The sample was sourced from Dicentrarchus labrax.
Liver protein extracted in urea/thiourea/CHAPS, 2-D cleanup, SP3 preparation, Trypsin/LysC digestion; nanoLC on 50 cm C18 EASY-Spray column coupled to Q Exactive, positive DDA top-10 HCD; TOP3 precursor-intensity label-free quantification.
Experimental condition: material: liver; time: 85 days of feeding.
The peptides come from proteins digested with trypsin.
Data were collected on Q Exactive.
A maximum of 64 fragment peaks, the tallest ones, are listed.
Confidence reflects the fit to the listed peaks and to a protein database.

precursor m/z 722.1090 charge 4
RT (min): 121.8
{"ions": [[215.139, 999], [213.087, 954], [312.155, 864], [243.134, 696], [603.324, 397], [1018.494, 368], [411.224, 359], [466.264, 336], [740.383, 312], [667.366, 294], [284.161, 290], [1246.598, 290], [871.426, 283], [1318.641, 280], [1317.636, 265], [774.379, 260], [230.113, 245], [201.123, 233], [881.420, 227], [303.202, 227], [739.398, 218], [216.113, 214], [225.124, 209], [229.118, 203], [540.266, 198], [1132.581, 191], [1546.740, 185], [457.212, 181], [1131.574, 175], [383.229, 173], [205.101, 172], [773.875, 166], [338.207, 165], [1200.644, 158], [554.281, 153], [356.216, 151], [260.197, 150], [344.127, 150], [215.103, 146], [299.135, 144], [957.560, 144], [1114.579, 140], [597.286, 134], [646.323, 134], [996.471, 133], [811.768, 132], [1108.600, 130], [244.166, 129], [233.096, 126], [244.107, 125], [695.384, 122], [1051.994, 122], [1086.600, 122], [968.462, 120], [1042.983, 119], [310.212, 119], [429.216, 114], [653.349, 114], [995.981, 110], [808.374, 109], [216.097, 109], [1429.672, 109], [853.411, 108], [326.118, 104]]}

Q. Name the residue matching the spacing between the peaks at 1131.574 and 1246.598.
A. A gap of 115.024 fits aspartate (D), residue mass 115.027.

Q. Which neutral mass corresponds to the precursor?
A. Result 2884.407 Da; calc: (m/z − 1.00728) × 4.

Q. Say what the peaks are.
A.
303.202,y3 +GVK
466.264,y4 +Y
603.324,y5 +H
740.383,y6 +H
871.426,y7 +M
1018.494,y8 +F
1131.574,y9 +I
1246.598,y10 +D
1317.636,y11 +A
1546.740,y13 +TQ
773.875,y13(2+)
881.420,y16(2+) +GSA
995.981,y19(2+) +GAT
243.134,b2 +EL
356.216,b3 +L
667.366,b6 +PDV
1051.994,y20-NH3(2+)
225.124,b2-H2O
338.207,b3-H2O
215.139,a2
201.123,int. VE-CO
213.087,int. PD
215.103,int. DV
216.097,int. GSA
229.118,int. VE
230.113,int. TQ
312.155,int. PDV
411.224,int. PDVV
540.266,int. PDVVE
597.286,int. PDVVEG
774.379,y13(2+) isotope
1132.581,y9 isotope
1318.641,y11 isotope

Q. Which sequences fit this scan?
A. ELLPDVVEGATGSATQADIFMHHYGVK, probability 0.99

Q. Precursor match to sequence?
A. A theoretical m/z of 722.1089 puts the error at +0.1 ppm.